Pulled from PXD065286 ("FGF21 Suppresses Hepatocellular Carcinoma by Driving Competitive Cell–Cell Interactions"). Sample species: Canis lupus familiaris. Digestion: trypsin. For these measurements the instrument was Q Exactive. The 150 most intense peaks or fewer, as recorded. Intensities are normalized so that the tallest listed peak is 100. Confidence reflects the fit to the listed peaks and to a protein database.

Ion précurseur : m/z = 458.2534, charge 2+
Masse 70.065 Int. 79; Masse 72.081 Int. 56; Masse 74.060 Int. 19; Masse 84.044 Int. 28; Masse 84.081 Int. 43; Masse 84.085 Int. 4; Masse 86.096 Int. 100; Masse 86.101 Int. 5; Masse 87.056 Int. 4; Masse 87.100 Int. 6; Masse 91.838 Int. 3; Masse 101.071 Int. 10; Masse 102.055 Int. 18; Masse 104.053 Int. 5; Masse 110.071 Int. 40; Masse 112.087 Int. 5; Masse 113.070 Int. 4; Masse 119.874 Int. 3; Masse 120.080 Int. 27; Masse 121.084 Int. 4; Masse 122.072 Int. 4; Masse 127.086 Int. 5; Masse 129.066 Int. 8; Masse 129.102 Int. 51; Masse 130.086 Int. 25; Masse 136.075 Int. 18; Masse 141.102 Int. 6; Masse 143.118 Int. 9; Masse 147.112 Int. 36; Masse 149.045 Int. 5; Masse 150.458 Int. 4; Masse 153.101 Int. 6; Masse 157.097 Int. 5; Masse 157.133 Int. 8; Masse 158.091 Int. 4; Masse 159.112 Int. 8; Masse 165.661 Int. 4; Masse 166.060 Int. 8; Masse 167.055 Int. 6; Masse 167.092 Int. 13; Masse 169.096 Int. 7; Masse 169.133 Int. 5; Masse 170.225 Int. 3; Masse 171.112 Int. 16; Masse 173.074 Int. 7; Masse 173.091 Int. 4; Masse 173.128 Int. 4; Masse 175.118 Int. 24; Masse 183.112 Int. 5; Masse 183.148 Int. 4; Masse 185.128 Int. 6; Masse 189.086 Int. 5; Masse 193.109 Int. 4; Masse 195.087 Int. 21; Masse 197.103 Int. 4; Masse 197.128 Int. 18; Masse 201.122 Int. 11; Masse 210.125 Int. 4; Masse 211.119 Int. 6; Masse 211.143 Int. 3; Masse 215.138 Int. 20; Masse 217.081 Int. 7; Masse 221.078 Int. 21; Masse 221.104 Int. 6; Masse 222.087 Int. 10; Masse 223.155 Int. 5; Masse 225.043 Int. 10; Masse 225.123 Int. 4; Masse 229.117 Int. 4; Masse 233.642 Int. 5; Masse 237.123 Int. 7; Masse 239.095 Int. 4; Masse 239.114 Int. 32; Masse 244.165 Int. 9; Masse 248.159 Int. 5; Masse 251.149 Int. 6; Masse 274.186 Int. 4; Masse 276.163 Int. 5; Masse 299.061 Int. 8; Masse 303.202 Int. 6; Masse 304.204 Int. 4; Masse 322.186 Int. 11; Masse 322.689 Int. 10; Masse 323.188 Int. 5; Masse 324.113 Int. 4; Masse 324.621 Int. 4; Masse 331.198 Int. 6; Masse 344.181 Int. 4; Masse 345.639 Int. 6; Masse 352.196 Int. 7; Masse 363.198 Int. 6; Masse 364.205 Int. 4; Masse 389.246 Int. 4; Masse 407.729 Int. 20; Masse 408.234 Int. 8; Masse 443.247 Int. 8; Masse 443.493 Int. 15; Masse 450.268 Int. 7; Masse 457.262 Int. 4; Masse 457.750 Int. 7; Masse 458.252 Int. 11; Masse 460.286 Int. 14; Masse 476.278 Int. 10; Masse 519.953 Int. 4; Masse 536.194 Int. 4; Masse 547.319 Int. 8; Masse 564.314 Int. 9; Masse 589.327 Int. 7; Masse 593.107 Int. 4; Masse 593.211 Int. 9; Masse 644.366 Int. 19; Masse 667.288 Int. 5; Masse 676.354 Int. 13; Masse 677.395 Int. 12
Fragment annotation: imm L/I 86.096, imm V 72.081, y1-H2O 129.102, imm K-NH3 84.081, imm H 110.071, y1 147.112, b2 239.114, imm F 120.080, y1-NH3 130.086, y7²⁺ 407.729, a1 74.060, y6 677.395, parent²⁺ 458.252, y5 564.314, y7²⁺ iso1 408.234, b3 352.196, y4 450.268, imm L/I iso1 87.100, y3 303.202, a2 211.119, b2-H2O 221.104, imm F iso1 121.084, imm N 87.056
Proposed sequence: THINFGVK
Certainty: strong, 90%
Formula: C42H66N12O11
Monoisotopic mass: 914.4974 Da
Error: -5.6 ppm
Matched intensity: 41%
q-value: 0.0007
Taxon: Canis lupus